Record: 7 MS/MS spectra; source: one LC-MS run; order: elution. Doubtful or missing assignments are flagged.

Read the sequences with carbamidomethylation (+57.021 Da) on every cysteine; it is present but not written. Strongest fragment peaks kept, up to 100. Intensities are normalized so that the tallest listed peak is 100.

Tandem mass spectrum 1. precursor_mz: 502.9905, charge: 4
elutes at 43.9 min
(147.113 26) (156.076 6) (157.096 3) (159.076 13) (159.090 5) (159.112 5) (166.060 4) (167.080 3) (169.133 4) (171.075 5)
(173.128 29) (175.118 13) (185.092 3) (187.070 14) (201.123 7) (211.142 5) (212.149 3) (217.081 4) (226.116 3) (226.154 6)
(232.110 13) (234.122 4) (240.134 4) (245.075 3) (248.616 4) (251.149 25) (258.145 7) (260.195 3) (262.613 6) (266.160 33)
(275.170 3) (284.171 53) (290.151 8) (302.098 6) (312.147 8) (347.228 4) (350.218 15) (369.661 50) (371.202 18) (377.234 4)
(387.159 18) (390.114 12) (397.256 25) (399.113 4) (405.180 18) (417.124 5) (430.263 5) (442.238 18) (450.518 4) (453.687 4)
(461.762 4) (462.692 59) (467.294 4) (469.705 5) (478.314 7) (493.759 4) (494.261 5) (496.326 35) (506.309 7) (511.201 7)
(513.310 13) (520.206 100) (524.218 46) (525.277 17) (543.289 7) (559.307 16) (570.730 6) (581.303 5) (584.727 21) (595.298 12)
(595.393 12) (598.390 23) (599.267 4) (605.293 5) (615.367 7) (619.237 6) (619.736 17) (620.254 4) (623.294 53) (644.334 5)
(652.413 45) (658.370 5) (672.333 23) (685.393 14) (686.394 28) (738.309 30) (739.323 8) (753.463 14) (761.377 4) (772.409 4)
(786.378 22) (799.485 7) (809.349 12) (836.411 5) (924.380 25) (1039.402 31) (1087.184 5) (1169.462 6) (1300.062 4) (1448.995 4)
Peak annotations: y1 +K 147.113; y2 +H 284.171; y3 +L 397.256; y4 +V 496.326; y5 +V 595.393; y6 +G 652.413; y7 +T 753.463; y7²⁺ 377.234; b3 +DDR 387.159; b4 +H 524.218; b4²⁺ 262.613; b5 +V 623.294; b5²⁺ 312.147; b6 +D 738.309; b6²⁺ 369.661; b7 +A 809.349; b7²⁺ 405.180; b8 +D 924.380; b8²⁺ 462.692; b9 +D 1039.402; b9²⁺ 520.206; b10²⁺ +E 584.727; y2-H2O 266.160; y4-H2O 478.314; b8-H2O²⁺ 453.687; b9-H2O²⁺ 511.201; b11-H2O²⁺ 619.237; b11-NH3²⁺ 619.736; internal-GV 157.096; internal-TG 159.076; internal-DA 187.070; internal-ES 217.081; internal-TGV-H2O 240.134; internal-DE 245.075; internal-LH 251.149; internal-TGV 258.145; internal-DAD 302.098; internal-VLH 350.218; internal-DADD 417.124
Possible peptides: {"DDRHVDADDESTGVVLHK selected as M+1": 0.99}
Chemical formula: C82H130N26O33; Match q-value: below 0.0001; Protein match: TIM44 (MEDL_51466, A0A8S3U6B7)

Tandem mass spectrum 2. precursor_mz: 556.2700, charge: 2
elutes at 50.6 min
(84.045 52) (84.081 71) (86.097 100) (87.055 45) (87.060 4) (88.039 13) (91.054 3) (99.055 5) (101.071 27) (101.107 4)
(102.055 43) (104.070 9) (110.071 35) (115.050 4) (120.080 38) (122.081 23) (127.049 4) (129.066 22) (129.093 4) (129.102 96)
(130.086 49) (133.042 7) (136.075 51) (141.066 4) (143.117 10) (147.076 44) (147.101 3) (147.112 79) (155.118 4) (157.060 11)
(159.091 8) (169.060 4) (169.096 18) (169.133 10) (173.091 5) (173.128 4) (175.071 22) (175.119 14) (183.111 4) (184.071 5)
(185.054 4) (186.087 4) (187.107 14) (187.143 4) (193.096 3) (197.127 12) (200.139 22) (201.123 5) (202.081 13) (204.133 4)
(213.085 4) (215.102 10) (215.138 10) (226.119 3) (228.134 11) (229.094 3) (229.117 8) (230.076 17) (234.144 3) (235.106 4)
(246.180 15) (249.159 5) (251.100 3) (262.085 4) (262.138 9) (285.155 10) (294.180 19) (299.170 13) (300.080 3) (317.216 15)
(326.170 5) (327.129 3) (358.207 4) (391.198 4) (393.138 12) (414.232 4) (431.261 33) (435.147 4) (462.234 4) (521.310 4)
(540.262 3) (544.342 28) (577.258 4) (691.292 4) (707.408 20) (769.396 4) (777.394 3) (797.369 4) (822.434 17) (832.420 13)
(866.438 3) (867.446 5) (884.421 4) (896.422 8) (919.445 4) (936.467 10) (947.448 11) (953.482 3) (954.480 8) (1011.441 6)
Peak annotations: y1 +K 147.112; y2 +V 246.180; y3 +A 317.216; y4 +N 431.261; y5 +I 544.342; y6 +Y 707.408; y7 +D 822.434; y8 +N 936.467; b2 +SS 175.071; y1-H2O 129.102; y1-NH3 130.086; y4-NH3 414.232; y8-NH3 919.445; b2-H2O 157.060; a2 147.076; internal-NAV 285.155; internal-INA 299.170; internal-YIN 391.198; internal-NDY 393.138; internal-YINA 462.234; immonium K-NH3 84.081; immonium L/I 86.097; immonium N 87.055; immonium D 88.039; immonium K 101.107; immonium Y 136.075
Possible peptides: {"SSNDYINAVK selected as M+1": 0.60, "SSN[Deamidated]DYINAVK": 0.30}
Deamidation and a 13C precursor both add about 1 Da.

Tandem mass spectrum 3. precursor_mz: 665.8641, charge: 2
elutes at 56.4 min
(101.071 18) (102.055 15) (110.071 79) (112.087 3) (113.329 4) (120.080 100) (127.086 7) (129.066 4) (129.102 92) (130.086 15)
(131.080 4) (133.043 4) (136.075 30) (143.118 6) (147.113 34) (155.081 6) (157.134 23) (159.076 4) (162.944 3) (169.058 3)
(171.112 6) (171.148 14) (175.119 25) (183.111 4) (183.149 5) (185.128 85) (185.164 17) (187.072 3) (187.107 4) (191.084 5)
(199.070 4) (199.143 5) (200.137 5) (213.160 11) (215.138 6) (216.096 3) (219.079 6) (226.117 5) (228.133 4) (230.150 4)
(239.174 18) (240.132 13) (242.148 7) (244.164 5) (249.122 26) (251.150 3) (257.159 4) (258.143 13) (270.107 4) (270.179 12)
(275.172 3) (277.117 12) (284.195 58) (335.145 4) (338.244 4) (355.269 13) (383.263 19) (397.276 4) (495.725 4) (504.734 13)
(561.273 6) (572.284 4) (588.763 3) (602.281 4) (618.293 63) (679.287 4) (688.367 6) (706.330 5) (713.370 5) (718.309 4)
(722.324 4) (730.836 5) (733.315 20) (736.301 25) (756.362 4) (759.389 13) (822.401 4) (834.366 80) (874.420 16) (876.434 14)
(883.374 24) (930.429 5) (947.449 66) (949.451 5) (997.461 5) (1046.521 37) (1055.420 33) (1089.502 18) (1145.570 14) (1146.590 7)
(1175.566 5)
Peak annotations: y1 +R 175.119; y5 561.273; y6 +G 618.293; y7 +D 733.315; y8 +T 834.366; y9 +I 947.449; y10 +V 1046.521; b2 +IA 185.128; b3 +V 284.195; b4 +V 383.263; y9-NH3 930.429; a2 157.134; a4 355.269; internal-AVV 270.179; immonium R-NH3 112.087
Possible peptides: {"IAVVITDGNSANR selected as M+1": 0.99}
Chemical formula: C55H96N18O20; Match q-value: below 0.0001; Protein match: COL6A (MEDL_15812, A0A8S3QWQ5)

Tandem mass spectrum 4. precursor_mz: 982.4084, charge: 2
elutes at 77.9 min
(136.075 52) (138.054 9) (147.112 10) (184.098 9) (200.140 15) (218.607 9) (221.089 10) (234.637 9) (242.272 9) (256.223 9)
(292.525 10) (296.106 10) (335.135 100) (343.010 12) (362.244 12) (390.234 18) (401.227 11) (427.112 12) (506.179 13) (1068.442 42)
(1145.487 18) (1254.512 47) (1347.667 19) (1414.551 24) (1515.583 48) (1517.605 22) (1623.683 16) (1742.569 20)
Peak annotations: y1 +K 147.112; y4 +ATA 390.234; y10 1068.442; y12 +DA 1254.512; y13 +C 1414.551; y14 +T 1515.583; b2 +YG 221.089; b3 +N 335.135; y2-H2O 200.140; immonium Y 136.075
Possible peptides: {"YGNITCDAGDDEFDATAK selected as M+1": 0.90}
Chemical formula: C81H119N21O34S; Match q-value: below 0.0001; Protein match: Fascin (MEDL_43946, A0A8S3TBM3)

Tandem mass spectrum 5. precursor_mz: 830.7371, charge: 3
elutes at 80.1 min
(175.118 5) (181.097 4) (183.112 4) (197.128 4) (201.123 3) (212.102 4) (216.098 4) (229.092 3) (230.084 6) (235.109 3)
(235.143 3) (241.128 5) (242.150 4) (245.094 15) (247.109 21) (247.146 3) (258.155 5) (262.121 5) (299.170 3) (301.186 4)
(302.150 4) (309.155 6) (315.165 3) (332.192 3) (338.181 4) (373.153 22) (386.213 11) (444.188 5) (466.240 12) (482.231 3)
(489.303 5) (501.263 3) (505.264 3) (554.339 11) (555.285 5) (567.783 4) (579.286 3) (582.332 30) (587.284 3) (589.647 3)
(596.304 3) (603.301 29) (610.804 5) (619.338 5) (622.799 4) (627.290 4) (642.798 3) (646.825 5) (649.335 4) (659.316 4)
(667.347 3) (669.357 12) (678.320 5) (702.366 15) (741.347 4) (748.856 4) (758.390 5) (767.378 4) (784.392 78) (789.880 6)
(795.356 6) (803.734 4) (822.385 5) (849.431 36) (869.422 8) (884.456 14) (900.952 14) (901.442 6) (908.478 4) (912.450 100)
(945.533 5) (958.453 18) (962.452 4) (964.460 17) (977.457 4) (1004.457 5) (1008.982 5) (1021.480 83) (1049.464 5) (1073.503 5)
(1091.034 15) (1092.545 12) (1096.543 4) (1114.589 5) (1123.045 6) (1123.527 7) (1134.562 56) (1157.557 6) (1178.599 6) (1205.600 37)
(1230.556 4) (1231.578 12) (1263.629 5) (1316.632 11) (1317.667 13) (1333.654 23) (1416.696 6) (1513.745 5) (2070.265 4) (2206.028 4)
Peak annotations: y1 +R 175.118; y2 +Y 338.181; y3 +Q 466.240; y4 +H 603.301; y4²⁺ 302.150; y5 +V 702.366; y6 +F 849.431; y7 +D 964.460; y8 +G 1021.480; y9 +L 1134.562; y9²⁺ 567.783; y10 +A 1205.600; y11 +Q 1333.654; b2 +TR 258.155; b3 +Q 386.213; b5 +PV 582.332; b6 +S 669.357; b7 +D 784.392; b8 +Q 912.450; b11²⁺ +PM[Oxidation]Q 642.798; b12²⁺ +A 678.320; y8-NH3 1004.457; y11-NH3 1316.632; y12-CH4SO 1416.696; y13-CH4SO 1513.745; b2-NH3 241.128; b10-CH4SO 1092.545; a5 554.339; a8 884.456; internal-PV 197.128; internal-ALG 242.150; internal-PM[Oxidation] 245.094; internal-QPM[Oxidation] 373.153; internal-PM[Oxidation]QA 444.188
Possible peptides: {"TRQPVSDQPM[Oxidation]QALGDFVHQYR selected as M+1": 0.98}
Chemical formula: C107H165N33O34S; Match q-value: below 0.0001

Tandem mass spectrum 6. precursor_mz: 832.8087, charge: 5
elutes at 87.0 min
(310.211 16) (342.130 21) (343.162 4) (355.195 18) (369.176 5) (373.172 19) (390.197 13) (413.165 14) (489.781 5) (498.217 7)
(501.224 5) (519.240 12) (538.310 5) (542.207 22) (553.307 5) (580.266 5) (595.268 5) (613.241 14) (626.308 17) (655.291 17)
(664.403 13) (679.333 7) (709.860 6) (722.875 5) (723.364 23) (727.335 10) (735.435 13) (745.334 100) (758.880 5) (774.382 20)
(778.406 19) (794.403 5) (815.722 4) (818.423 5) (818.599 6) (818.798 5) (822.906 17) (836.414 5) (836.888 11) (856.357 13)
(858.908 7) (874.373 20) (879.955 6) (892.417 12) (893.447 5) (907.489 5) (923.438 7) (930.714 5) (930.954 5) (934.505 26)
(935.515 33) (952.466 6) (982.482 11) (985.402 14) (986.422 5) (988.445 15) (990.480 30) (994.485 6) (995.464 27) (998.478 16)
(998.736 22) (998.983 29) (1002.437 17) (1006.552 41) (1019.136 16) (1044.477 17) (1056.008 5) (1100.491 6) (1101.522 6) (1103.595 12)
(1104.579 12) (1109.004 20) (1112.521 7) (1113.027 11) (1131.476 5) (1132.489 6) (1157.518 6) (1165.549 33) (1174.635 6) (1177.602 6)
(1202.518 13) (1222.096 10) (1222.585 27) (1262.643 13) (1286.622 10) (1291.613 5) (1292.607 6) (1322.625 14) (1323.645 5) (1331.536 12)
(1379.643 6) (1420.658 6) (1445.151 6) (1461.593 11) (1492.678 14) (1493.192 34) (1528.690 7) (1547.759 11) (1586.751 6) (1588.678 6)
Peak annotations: y3 +NEK 390.197; y4 +E 519.240; y6 +PE 745.334; y6²⁺ 373.172; y7 +E 874.373; y8 +Q 1002.437; y9 +E 1131.476; y10 +A 1202.518; y11 +E 1331.536; y13 +KE 1588.678; y14²⁺ +K 858.908; y15²⁺ +E 923.438; y17²⁺ +IE 1044.477; y18²⁺ +E 1109.004; y19²⁺ +I 1165.549; y20²⁺ +I 1222.096; y21²⁺ +E 1286.622; y23²⁺ +DA 1379.643; y25²⁺ +PE 1492.678; y25³⁺ 995.464; y26³⁺ +A 1019.136; b8 794.403; b11 +PLV 1103.595; b12 +A 1174.635; y4-H2O 501.224; y6-H2O 727.335; y7-H2O 856.357; y8-NH3 985.402; y18-NH3²⁺ 1100.491; internal-PLV 310.211; internal-PED 342.130; internal-PEK 355.195; internal-PPSS 369.176; internal-APED 413.165; internal-PSSPE 498.217; internal-PEDAE 542.207; internal-PPSSPE 595.268; internal-PEDAEI 655.291; internal-PEKPLV 664.403; y9 isotope 1132.489; y25²⁺ isotope 1493.192
Possible peptides: {"APPSSPEKPLVAPEDAEIIEIEEKKEEAEQEPEENEK selected as M+2": 0.99}
Chemical formula: C179H285N43O70; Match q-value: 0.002; Protein match: AQP4 (MEDL_45164, A0A8S3TG22)

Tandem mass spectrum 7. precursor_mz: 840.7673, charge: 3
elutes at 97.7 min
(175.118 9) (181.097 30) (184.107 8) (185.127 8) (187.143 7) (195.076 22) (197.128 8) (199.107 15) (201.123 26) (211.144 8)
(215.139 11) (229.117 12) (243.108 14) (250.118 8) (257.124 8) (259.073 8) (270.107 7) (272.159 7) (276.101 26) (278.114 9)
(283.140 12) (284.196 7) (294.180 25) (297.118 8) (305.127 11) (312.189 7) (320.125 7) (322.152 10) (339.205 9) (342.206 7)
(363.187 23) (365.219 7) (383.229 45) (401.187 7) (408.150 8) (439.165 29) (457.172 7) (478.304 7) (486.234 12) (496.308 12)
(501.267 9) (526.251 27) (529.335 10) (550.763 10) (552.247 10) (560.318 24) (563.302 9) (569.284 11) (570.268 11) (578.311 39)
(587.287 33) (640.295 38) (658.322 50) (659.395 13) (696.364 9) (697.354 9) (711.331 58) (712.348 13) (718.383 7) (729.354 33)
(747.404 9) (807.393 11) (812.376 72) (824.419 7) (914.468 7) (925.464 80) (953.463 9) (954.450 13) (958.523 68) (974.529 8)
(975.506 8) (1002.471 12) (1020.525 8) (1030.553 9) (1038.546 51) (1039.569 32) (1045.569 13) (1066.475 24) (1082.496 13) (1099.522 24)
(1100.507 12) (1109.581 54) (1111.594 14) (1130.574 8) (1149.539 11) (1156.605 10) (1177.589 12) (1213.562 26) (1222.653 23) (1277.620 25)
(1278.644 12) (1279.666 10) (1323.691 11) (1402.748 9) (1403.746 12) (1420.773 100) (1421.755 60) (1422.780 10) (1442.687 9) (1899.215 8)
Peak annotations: y3 +SEK 363.187; y4 +Y 526.251; y5 +N 640.295; y6 +A 711.331; y7 +T 812.376; y8 +I 925.464; y9 +I 1038.546; y10 +A 1109.581; y11 +I 1222.653; y13 +PT 1420.773; b2 +QM[Oxidation] 276.101; b5 +PTI 587.287; b6 +A 658.322; b7 +A 729.354; b10 +NQQ 1099.522; y9-H2O 1020.525; y13-H2O 1402.748; y13-NH3 1403.746; b2-NH3 259.073; b4-NH3 457.172; b5-H2O 569.284; b5-NH3 570.268; b9-H2O 953.463; b10-NH3 1082.496; internal-PT-H2O 181.097; internal-IA 185.127; internal-TI-CO 187.143; internal-TI-H2O 197.128; internal-PT 199.107; internal-TI 215.139; internal-NQ 243.108; internal-NY-CO 250.118; internal-QQ 257.124; internal-NY 278.114; internal-PTI-H2O 294.180; internal-PTI 312.189; internal-PTIA 383.229
Possible peptides: {"QM[Oxidation]PTIAANQQPTIAIITANYSEK selected as M+1": 0.98}
Chemical formula: C109H179N29O37S; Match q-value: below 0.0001

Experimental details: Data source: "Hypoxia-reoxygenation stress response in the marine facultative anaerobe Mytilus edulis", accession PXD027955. The sample was prepared from Mytilus edulis. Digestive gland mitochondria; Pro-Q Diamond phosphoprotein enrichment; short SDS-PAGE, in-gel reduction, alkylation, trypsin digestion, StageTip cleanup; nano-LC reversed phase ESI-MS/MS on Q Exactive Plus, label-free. Sample conditions: material: digestive gland mitochondria; extract: phosphoprotein enrichment; treatment: normoxic control. Digestion was done with trypsin.